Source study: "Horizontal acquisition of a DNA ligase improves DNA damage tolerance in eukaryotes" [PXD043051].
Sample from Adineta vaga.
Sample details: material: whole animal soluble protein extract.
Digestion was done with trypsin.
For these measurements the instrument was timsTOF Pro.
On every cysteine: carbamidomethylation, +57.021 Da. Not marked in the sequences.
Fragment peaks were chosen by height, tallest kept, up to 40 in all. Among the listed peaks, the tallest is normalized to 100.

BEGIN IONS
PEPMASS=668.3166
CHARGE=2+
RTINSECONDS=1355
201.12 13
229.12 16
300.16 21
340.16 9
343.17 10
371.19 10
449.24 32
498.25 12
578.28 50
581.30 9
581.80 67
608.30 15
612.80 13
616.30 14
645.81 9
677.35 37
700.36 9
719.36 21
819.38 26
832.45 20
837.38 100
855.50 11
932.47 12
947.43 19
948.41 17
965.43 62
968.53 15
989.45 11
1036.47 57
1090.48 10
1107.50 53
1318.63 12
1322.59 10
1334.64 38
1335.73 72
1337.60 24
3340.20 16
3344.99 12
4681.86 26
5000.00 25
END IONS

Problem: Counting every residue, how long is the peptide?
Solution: 12 residues long.

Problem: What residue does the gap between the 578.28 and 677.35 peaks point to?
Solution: The difference is 99.07, which corresponds to valine (V), residue mass 99.07.

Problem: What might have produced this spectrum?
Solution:
- DIAAQCVESQSK, almost certain, 99%

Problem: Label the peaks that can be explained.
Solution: 201.12 -> a2, 229.12 -> b2, 300.16 -> b3, 371.19 -> b4, 449.24 -> y4, 578.28 -> y5, 677.35 -> y6, 819.38 -> y7-H2O, 837.38 -> y7, 947.43 -> y8-H2O, 948.41 -> y8-NH3, 965.43 -> y8, 1036.47 -> y9, 1090.48 -> y10-NH3, 1107.50 -> y10

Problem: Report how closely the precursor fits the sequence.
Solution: From the calculated m/z, 668.3141, an error of +3.8 ppm follows.

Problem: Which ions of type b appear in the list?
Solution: b2, b3 and b4.

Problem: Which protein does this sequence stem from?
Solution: Uncharacterized protein (XAT740_LOCUS27146, A0A815BDC3, Adineta ricciae), residues 824 to 835 (not unique: other genes encoding it, 15).